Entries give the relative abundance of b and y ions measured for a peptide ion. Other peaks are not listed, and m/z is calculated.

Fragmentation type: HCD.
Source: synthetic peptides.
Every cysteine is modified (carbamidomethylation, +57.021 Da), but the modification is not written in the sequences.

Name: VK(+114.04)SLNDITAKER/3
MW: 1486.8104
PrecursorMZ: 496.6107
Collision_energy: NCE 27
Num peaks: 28
175.119 5 y1
216.632 1 y3++
252.150 3 y4++
302.674 18 y5++
304.162 5 y2
328.690 2 b5++
342.214 11 b2
359.216 22 y6++
386.203 13 b6++
416.730 3 y7++
429.246 4 b3
432.257 11 y3
473.751 12 y8++
493.269 8 b8++
503.294 30 y4
530.293 9 y9++
542.330 5 b4
573.809 100 y10++
604.341 86 y5
656.373 5 b5
657.357 5 b11++
694.878 30 y11++
717.425 7 y6
771.400 51 b6
832.452 5 y7
884.484 5 b7
946.495 7 y8
1059.579 1 y9

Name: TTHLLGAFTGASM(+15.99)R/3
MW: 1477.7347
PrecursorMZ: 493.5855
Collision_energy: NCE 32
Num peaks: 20
175.119 6 y1
203.103 3 b2
205.097 2 y3++
240.615 3 y4++
269.126 3 y5++
319.650 15 y6++
322.154 14 y2
340.162 27 b3
347.698 3 b7++
409.186 35 y3
453.246 25 b4
471.756 3 b9++
480.223 31 y4
537.245 100 y5
566.330 14 b5
623.351 19 b6
638.293 40 y6
694.388 65 b7
785.361 3 y7
841.457 17 b8

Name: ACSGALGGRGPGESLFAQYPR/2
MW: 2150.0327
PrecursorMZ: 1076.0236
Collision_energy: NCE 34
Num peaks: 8
272.172 75 y2
435.235 25 y3
830.394 50 b9
981.515 75 y8
1170.532 50 b13
1264.632 50 y11
1321.654 100 y12
1517.717 25 b16

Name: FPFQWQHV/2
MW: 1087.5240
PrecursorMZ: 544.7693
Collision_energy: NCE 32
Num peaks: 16
118.086 3 y1
245.128 51 b2
255.145 73 y2
349.174 1 y5++
383.204 14 y3
392.197 5 b3
422.709 4 y6++
471.235 100 y7++
486.230 7 b7++
520.255 9 b4
569.283 37 y4
697.342 33 y5
706.335 5 b5
834.393 11 b6
844.410 74 y6
941.463 26 y7

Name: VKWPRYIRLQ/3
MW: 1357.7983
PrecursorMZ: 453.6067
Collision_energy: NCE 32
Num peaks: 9
147.076 3 y1
228.171 2 b2
260.160 1 y2
414.250 2 b3
424.759 1 y6++
473.285 23 y7++
566.325 100 y8++
630.372 57 y9++
692.409 2 y5

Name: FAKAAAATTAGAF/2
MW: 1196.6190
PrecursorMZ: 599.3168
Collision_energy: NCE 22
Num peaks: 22
166.086 34 y1
219.113 4 b2
237.123 18 y2
294.145 12 y3
365.182 5 y4
417.229 6 b9++
452.748 12 b10++
466.230 10 y5
481.259 100 b11++
489.282 8 b5
516.777 48 b12++
560.319 13 b6
567.277 16 y6
631.356 15 b7
638.314 4 y7
709.352 4 y8
732.404 10 b8
833.452 8 b9
904.489 19 b10
961.510 24 b11
979.521 3 y11
1032.547 25 b12

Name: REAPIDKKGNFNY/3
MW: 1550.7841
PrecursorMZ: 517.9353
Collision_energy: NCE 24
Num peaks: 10
182.081 100 y1
227.624 33 b4++
296.124 17 y2
357.188 83 b3
435.727 50 y7++
454.241 33 b4
567.325 17 b5
628.841 67 b11++
682.352 33 b6
685.862 100 b12++

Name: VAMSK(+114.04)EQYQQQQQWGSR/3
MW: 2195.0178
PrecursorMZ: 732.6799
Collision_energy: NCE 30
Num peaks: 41
171.113 88 b2
175.119 17 y1
253.130 1 y4++
262.151 16 y2
302.153 10 b3
317.159 2 y5++
319.172 96 y3
381.188 2 y6++
389.185 6 b4
444.716 1 b7++
445.217 3 y7++
505.252 100 y4
509.247 3 y8++
526.247 2 b8++
573.276 5 y9++
631.323 9 b5
633.310 77 y5
654.306 4 b10++
654.808 5 y10++
718.335 16 b11++
718.837 3 y11++
760.366 11 b6
761.369 88 y6
782.365 2 b12++
783.358 2 y12++
888.424 17 b7
889.427 87 y7
904.427 12 y13++
939.434 15 b14++
947.943 24 y14++
1013.463 18 y15++
1017.486 74 y8
1048.982 9 y16++
1051.488 10 b8
1145.545 31 y9
1179.546 7 b9
1307.605 3 b10
1308.608 21 y10
1435.663 1 b11
1436.667 12 y11
1565.709 10 y12

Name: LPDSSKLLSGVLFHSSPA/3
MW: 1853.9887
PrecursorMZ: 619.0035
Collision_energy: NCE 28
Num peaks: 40
187.108 100 y2
211.144 13 b2
274.140 8 y3
314.669 3 b6++
326.171 3 b3
361.172 3 y4
371.211 8 b7++
379.695 4 y7++
413.203 3 b4
427.753 8 b8++
429.229 3 y8++
471.269 3 b9++
498.231 6 y5
499.779 3 b10++
501.256 1 y10++
549.314 9 b11++
605.856 5 b12++
628.330 8 b6
645.299 14 y6
678.388 3 y13++
679.390 4 b13++
721.904 3 y14++
741.414 9 b7
747.919 10 b14++
758.383 19 y7
765.420 10 y15++
791.435 10 b15++
822.933 39 y16++
834.951 38 b16++
854.498 4 b8
857.452 4 y8
871.460 52 y17++
914.473 11 y9
941.530 3 b9
998.552 3 b10
1001.505 18 y10
1097.620 5 b11
1114.589 4 y11
1227.673 3 y12
1357.773 3 b13